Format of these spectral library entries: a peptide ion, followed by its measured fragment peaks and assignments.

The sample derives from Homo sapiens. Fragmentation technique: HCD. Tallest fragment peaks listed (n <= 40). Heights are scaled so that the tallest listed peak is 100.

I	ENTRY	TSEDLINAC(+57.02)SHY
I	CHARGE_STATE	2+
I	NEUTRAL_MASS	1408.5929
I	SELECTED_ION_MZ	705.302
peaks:
183.056[23] 189.087[23][b2] 201.123[13][int. DL-CO] 214.118[9] 216.098[14]
229.118[15][int. DL] 245.077[11][int. ED] 300.120[14][b3-H2O] 319.140[21][y2] 332.108[15][int. SED]
358.162[10][int. EDL] 406.168[11][y3] 415.145[12][b4-H2O] 433.157[34][b4] 487.760[10]
510.219[10] 518.248[14][a5] 528.231[21][b5-H2O] 546.242[16][b5] 566.205[22][y4]
637.240[31][y5] 667.355[14] 751.283[100][y6] 787.413[32] 804.389[10]
864.366[77][y7] 893.405[23] 901.431[12] 916.451[9] 973.519[12]
974.505[9] 977.451[20][y8] 983.400[10] 1002.553[14] 1092.476[36][y9]
1138.499[11] 1189.590[14] 1190.584[24] 1221.517[15][y10] 1222.535[10]
Conf.: near certain, 99%

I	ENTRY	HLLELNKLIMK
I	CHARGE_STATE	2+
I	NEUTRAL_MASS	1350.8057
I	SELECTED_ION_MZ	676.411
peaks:
110.071[84][imm(H)] 120.081[17] 129.102[39][y1-H2O] 132.102[16] 136.076[30]
138.055[28] 147.113[19][y1] 168.065[7] 204.087[19] 215.103[7]
223.155[79][a2] 232.128[11] 242.151[7] 243.131[10][int. LE] 251.150[100][b2]
278.153[27][y2] 292.128[11] 346.224[21][b3-H2O] 391.237[12][y3] 472.291[14][b8-H2O^2+]
481.294[18][b8^2+] 493.277[15][b4] 537.835[7][b9^2+] 646.390[7] 711.436[13]
788.440[14] 824.517[18] 848.486[7] 859.532[13] 887.504[14]
932.509[17] 943.569[7][b8-H2O] 988.572[17] 989.589[7] 1074.651[16]
1101.671[71][y9] 1103.657[14] 1118.625[11] 1214.766[23] 1215.746[14]
Conf.: near certain, 99%

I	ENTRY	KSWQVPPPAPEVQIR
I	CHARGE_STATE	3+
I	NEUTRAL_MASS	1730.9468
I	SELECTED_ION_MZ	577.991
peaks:
126.056[10] 132.082[5] 159.092[6][imm(W)] 167.118[5][int. PP-CO] 169.098[6][int. PA]
187.087[10] 195.114[10][int. PP] 200.140[10][int. QV-CO] 227.103[7][int. PE] 228.135[6][int. QV]
246.125[28][int. SW-CO] 266.151[8][int. PPA] 274.120[33][int. SW] 363.203[17][int. PPPA] 363.701[39][b6^2+]
371.218[44][y6^2+] 402.178[19][int. SWQ] 412.228[14][b7^2+] 435.266[14] 501.248[6][int. SWQV]
503.790[29][y9^2+] 515.333[24][y4] 519.310[12] 530.277[7][b4] 552.316[21][y10^2+]
567.837[61] 612.318[7][b5-NH3] 616.363[100] 629.343[66][b5] 644.375[17][y5]
726.399[11][b6] 741.428[84][y6] 744.381[5] 812.461[14][y7] 869.525[17]
909.516[38][y8] 991.544[10][b9] 1006.573[11][y9] 1037.617[30] 1134.666[16]
Conf.: near certain, 99%

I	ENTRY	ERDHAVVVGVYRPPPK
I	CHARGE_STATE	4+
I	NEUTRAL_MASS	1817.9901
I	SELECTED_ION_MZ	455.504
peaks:
129.103[52][y1-H2O] 130.086[13][y1-NH3] 136.076[22][imm(Y)] 143.118[27] 147.113[13][y1]
171.113[15][y3^2+] 171.149[62][int. VV-CO] 199.144[32][int. VV] 246.620[24] 255.624[55]
260.617[16][b4-H2O^2+] 269.622[91][b4^2+] 291.143[29] 305.141[100][b5^2+] 340.677[39]
354.674[83][b6^2+] 390.212[14] 401.178[17][b3] 404.210[72][b7^2+] 407.704[16]
418.722[16] 438.272[28][y4] 457.267[26][y8^2+] 461.249[80][b12^3+] 476.263[44][int. GVYR]
482.254[21][b9^2+] 493.600[26][b13^3+] 506.800[33][y9^2+] 538.236[66][b4] 556.336[15][y10^2+]
575.330[27] 609.275[54][b5] 674.398[19] 699.379[13] 708.344[30][b6]
757.433[45][y6] 785.430[19] 807.410[15][b7] 913.525[94][y8] 1012.595[25][y9]
Conf.: near certain, 98%